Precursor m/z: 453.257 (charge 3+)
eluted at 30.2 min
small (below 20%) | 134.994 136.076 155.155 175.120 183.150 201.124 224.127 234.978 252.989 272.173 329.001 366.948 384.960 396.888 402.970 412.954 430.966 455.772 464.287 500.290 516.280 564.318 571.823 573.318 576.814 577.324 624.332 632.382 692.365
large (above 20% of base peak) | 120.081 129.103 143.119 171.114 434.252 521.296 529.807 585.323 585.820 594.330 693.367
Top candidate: GLEMVFRPRPR [firm, 99%]
Mods: none | Protein's organism: Homo sapiens | Stretches of unproven order: V5-R9
Assignments: 120.081: F immonium | 143.119: a2 | 171.114: b2 | 175.120: y1 | 272.173: y2 | 434.252: y10^3+ | 455.772: y7-NH3^2+ | 464.287: y7^2+ | 521.296: y8-NH3^2+ | 529.807: y8^2+ | 585.323: y9-H2O^2+ | 585.820: y9-NH3^2+ | 594.330: y9^2+

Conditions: The sample was prepared from Homo sapiens. Digestion of the proteins employed trypsin. Note that fragmentation was by HCD.